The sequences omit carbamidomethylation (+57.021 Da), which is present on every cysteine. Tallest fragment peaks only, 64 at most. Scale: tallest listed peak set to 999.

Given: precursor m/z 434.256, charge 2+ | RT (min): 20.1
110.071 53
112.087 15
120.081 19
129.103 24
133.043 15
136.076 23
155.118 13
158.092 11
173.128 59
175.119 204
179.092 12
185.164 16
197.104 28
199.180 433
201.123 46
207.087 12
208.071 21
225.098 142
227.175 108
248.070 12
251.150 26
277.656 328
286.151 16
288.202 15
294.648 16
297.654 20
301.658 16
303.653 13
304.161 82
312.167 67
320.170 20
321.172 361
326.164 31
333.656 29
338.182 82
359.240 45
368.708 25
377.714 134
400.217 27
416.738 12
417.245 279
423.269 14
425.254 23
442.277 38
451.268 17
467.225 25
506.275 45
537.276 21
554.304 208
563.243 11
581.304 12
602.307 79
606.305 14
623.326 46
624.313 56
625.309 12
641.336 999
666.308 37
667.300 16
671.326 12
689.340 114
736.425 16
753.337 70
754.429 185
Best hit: LLSHLER
Conf.: near certain
Theoretical neutral mass: 866.4974 Da | Matched intensity: 80% | Bonds covered: 6 of 6 | Precursor neutral mass: 866.497 Da
Peaks accounted for: imm H 110.07; imm R-NH3 112.09; y1-NH3 158.09; internal-LS-CO 173.13; y1 175.12; internal-SH-CO 197.10; a2 199.18; internal-LS 201.12; internal-SH-H2O 207.09; internal-SH 225.10; b2 227.18; internal-HL 251.15; y4²⁺ 277.66; y2-H2O 286.15; y2 304.16; y5-H2O²⁺ 312.17; internal-LSH-H2O 320.17; y5²⁺ 321.17; internal-LSH 338.18; y6-H2O²⁺ 368.71; y6²⁺ 377.71; y3-NH3 400.22; y3 417.25; a4 423.27; p-H2O²⁺ 425.25; b4 451.27; internal-SHLE 467.23; y4-NH3 537.28; y4 554.30; y5-H2O 623.33; y5-NH3 624.31; y5 641.34

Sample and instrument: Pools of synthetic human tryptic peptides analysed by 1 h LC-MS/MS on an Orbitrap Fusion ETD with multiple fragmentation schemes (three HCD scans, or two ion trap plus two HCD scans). Recorded for this sample: run type: standard. Fragmentation type: HCD. The peptides are synthetic standards.